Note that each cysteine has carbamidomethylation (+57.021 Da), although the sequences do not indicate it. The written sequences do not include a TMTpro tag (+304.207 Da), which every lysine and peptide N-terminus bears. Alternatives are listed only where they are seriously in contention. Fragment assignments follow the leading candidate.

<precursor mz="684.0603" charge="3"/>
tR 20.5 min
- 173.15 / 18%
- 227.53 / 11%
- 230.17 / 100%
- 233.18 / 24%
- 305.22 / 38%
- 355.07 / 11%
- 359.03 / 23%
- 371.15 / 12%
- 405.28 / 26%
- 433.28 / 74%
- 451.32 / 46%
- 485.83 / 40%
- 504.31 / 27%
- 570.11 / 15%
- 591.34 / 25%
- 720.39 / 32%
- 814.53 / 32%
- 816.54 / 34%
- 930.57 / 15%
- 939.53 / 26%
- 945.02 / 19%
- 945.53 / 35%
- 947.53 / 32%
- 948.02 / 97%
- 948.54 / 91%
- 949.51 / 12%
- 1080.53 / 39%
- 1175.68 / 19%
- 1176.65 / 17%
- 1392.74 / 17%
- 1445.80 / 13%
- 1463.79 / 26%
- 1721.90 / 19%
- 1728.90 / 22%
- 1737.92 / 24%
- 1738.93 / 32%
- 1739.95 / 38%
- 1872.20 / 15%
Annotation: 451.32 y1; 485.83 y3++; 433.28 b1; 504.31 b2; 720.39 b4; 1080.53 b8; 405.28 a1; 305.22 cleaved tag
Putative peptide: QASETGSDSKK
Confidence in the match: 0.99
Mods: only the fixed ones; Formula: C68[13C]21H151N17[15N]6O30; Calculated mass: 2049.1524 Da; Source protein: Protocadherin 1 (Pcdh1, F7BJK1); Neutral mass: 2049.159 Da

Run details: The sample under study is from Mus musculus. Sample conditions: material: medial prefrontal cortex. For digestion, trypsin was used. Instrument | Orbitrap Fusion Lumos.